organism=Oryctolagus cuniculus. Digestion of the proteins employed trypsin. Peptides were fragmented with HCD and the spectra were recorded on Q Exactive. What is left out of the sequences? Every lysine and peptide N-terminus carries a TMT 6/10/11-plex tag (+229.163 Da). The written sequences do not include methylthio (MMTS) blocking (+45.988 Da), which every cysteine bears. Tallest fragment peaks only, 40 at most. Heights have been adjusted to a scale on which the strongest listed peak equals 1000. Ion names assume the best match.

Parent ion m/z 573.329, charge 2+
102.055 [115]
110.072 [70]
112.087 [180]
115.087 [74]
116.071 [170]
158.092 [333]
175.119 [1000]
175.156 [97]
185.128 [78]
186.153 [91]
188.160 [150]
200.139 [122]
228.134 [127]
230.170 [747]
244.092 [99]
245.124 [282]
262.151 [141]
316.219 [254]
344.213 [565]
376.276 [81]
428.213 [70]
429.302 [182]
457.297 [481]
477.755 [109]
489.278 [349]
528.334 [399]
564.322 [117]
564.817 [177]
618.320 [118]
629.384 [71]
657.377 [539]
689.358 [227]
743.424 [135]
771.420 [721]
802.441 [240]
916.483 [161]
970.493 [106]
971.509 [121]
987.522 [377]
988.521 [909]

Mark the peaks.
102.06 imm. E, 112.09 imm. R-NH3, 158.09 y1-NH3, 175.12 y1, 185.13 internal LA, 200.14 internal NI-CO, 228.13 internal NI, 230.17 tag ion, 244.09 internal EN, 245.12 y2-NH3, 262.15 y2, 316.22 a1, 344.21 b1, 428.21 internal LAEN, 429.30 a2, 457.30 b2, 489.28 y4, 528.33 b3, 564.32 precursor-H2O++, 564.82 precursor-NH3++, 618.32 y5, 629.38 a4, 657.38 b4, 689.36 y6, 743.42 a5, 771.42 b5, 802.44 y7

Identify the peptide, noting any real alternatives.
NLAENISR
ID confidence: 0.99

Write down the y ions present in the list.
y1, y2, y4, y5, y6 and y7.

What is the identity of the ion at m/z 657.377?
The peak at m/z 657.377 comes from b4, that is, the first 4 residues (NLAE), charge 1+.

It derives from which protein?
Glycogen phosphorylase, muscle form (PYGM, P00489), residues 271 to 278; it is shared, with other genes numbering 2.

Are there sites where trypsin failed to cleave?
No, none.